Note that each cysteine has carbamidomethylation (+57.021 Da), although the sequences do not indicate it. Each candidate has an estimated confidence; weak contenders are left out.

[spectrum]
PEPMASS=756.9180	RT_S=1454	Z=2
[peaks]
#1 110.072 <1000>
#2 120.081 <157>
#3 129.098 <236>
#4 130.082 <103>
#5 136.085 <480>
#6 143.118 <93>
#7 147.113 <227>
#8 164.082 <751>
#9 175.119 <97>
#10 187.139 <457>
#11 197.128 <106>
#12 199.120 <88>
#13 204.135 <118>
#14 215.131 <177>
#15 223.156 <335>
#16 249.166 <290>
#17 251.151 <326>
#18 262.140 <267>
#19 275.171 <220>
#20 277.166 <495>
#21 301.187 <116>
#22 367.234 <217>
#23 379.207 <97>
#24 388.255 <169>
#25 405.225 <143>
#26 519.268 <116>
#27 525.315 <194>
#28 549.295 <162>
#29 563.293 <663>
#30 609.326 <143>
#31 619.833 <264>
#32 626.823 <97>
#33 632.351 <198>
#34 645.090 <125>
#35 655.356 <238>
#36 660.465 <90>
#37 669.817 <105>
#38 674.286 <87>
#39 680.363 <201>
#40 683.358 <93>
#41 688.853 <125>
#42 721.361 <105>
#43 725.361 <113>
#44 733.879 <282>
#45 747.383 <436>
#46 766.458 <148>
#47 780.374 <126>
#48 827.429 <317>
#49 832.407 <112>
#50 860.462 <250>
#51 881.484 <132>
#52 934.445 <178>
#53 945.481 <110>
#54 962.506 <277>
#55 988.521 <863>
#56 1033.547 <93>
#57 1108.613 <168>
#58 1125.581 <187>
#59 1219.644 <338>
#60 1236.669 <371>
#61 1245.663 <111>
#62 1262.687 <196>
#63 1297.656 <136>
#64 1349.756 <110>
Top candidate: [Delta:H(2)C(2)]-HIQNIDIQHLAGK [medium, 80%]; or other [very low, 20%]
Precursor neutral mass: 1511.821 Da
Ions assigned:
y1 +K 147.113
y2 +G 204.135
y3 +A 275.171
y4 +L 388.255
y5 +H 525.315
y7 +IQ 766.458
y8 +D 881.484
y10 +NI 1108.613
y11 +Q 1236.669
y12 +I 1349.756
b1 +[Delta:H(2)C(2)]-H 164.082
b2 +I 277.166
b3 +Q 405.225
b4 +N 519.268
b5 +I 632.351
b6 +D 747.383
b7 +I 860.462
b8 +Q 988.521
b9 +H 1125.581
b9²⁺ 563.293
b10²⁺ +L 619.833
b11²⁺ +A 655.356
y11-NH3 1219.644
a1 136.085
int(HL-CO) 223.156
int(HL) 251.151
int(IQH) 379.207
H immonium 110.072

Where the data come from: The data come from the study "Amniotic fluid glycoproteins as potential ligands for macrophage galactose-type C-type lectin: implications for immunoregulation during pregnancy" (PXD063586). Biological source: Homo sapiens. Conditions of this sample: material: amniotic fluid. Peptides were generated by digestion with trypsin. What were the spectra measured on? Orbitrap Exploris 480.